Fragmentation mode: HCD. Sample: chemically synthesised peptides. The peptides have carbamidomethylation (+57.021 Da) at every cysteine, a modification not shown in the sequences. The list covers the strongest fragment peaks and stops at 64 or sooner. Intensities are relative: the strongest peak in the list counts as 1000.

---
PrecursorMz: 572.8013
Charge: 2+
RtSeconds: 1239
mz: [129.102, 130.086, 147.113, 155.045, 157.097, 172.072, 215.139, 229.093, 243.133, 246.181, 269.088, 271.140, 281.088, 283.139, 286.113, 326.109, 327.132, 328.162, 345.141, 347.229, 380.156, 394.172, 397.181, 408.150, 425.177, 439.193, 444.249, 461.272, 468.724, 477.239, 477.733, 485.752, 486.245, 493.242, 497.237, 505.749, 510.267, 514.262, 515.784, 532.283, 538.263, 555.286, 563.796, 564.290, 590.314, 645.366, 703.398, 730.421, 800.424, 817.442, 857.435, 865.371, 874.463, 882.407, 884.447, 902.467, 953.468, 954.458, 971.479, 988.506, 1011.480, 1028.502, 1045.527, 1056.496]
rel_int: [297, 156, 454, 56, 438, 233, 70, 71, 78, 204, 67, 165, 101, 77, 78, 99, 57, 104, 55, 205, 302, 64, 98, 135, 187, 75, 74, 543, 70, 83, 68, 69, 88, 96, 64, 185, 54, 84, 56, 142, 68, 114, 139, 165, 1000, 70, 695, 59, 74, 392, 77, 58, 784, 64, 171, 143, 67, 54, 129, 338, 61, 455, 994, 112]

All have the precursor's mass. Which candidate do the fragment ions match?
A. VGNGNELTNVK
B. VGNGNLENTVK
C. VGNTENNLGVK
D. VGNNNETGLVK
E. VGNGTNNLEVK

B: VGNGNLENTVK. Match counts for b and y ions: 11 for A, 14 for B, 7 for C, 7 for D and 9 for E.

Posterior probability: 99%
Annotation: 129.102: a2; 130.086: y1-17; 147.113: y1; 157.097: b2; 172.072: internal GN; 215.139: internal LE-28; 229.093: internal GNG; 243.133: internal LE; 246.181: y2; 271.140: b3; 286.113: internal NGN; 327.132: internal ENT-18; 328.162: b4; 345.141: internal ENT; 347.229: y3; 425.177: b5-17; 444.249: y4-17; 461.272: y4; 485.752: y9-18^2+; 486.245: y9-17^2+; 514.262: y10-18^2+; 538.263: b6-17; 555.286: b6; 563.796: parent-18^2+; 564.290: parent-17^2+; 590.314: y5; 703.398: y6; 817.442: y7; 857.435: y8-17; 874.463: y8; 971.479: y9-17; 988.506: y9; 1028.502: y10-17; 1045.527: y10